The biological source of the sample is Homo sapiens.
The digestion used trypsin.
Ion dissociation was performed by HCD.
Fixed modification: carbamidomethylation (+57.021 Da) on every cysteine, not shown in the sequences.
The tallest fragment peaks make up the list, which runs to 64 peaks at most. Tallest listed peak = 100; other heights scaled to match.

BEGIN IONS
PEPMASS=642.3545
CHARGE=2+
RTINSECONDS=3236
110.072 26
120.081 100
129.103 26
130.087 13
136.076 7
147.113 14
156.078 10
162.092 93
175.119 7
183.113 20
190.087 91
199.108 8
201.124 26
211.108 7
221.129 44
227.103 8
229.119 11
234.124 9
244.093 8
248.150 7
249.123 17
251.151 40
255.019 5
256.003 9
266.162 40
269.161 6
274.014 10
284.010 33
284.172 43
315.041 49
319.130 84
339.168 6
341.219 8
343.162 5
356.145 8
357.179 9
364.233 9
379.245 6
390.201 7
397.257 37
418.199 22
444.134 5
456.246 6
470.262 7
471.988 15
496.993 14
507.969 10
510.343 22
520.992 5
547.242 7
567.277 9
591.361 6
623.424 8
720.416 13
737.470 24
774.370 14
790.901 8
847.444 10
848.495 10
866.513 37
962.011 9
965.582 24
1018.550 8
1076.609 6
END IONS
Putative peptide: (+42.01)-FEVENLILHK (prob. 99%)
Modified residues: acetylation on the N-terminus
Elemental formula: C60H94N14O17
Theoretical neutral mass: 1282.6921 Da
Mass error: +1.8 ppm
Share of listed intensity explained: 71%
Bond coverage: 9 of 9
Organism: Homo sapiens
Order taken from the database: none
Interpreted peaks:
- H immonium, 110.072
- F immonium, 120.081
- y1-H2O+, 129.103
- y1-NH3+, 130.087
- y1+, 147.113
- a1+, 162.092
- b1+, 190.087
- int EV-CO, 201.124
- int EV-H2O, 211.108
- int EV, 229.119
- int EN, 244.093
- int LH, 251.151
- y2-H2O+, 266.162
- y2+, 284.172
- b2+, 319.130
- int ENL-H2O, 339.168
- int NLI, 341.219
- int VEN, 343.162
- int ENL, 357.179
- int ILH, 364.233
- y3-H2O+, 379.245
- a3+, 390.201
- y3+, 397.257
- b3+, 418.199
- int VENL, 456.246
- int ENLI, 470.262
- y4+, 510.343
- b4+, 547.242
- y5+, 623.424
- y6+, 737.470
- b6+, 774.370
- y7-H2O+, 848.495
- y7+, 866.513
- y8+, 965.582
- y9-H2O+, 1076.609